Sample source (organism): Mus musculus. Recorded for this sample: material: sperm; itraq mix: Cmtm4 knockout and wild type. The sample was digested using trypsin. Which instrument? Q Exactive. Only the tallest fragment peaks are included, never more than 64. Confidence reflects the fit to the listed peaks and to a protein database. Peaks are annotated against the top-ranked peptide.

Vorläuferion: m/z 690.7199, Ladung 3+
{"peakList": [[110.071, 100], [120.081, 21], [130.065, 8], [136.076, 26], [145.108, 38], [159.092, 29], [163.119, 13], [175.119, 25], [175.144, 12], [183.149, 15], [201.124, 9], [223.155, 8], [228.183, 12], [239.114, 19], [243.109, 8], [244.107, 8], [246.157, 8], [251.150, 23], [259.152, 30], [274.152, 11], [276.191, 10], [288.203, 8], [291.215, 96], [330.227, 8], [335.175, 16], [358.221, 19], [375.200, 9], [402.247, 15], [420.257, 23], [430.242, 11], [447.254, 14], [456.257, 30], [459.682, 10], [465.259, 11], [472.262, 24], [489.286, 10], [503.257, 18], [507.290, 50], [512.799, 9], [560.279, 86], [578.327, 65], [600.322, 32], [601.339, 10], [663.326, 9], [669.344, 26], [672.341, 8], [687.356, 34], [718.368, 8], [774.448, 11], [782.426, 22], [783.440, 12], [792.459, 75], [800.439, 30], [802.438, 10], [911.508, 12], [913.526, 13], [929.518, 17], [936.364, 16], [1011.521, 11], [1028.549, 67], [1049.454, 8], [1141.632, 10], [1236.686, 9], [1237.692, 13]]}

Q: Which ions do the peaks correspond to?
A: 291.215 [y1 +K[iTRAQ4plex]]; 420.257 [y2 +E]; 507.290 [y3 +S]; 578.327 [y4 +A]; 792.459 [y6 +TL]; 929.518 [y7 +H]; 465.259 [y7^2]; 259.152 [b1 +[iTRAQ4plex]-N]; 358.221 [b2 +V]; 472.262 [b3 +N]; 600.322 [b4 +Q]; 687.356 [b5 +S]; 800.439 [b6 +L]; 913.526 [b7 +L]; 1028.549 [b8 +D]; 1141.632 [b9 +L]; 402.247 [y2-H2O]; 774.448 [y6-H2O]; 911.508 [y7-H2O]; 456.257 [y7-H2O^2]; 512.799 [y8-H2O^2]; 669.344 [b5-H2O]; 1011.521 [b8-NH3]; 330.227 [a2]; 201.124 [internal SL]; 223.155 [internal LH-CO]; 239.114 [internal HT]; 243.109 [internal NQ]; 251.150 [internal LH]; 110.071 [imm(H)]; 145.108 [intact tag]

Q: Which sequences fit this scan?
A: [iTRAQ4plex]-NVNQSLLDLHTLASEK[iTRAQ4plex] (prob. 99%)

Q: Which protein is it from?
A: Ferritin, mitochondrial (Ftmt, Q9D5H4), residues 165 to 180.

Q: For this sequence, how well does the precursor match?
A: The calculated m/z equals 690.7193; accordingly, the error equals +0.9 ppm.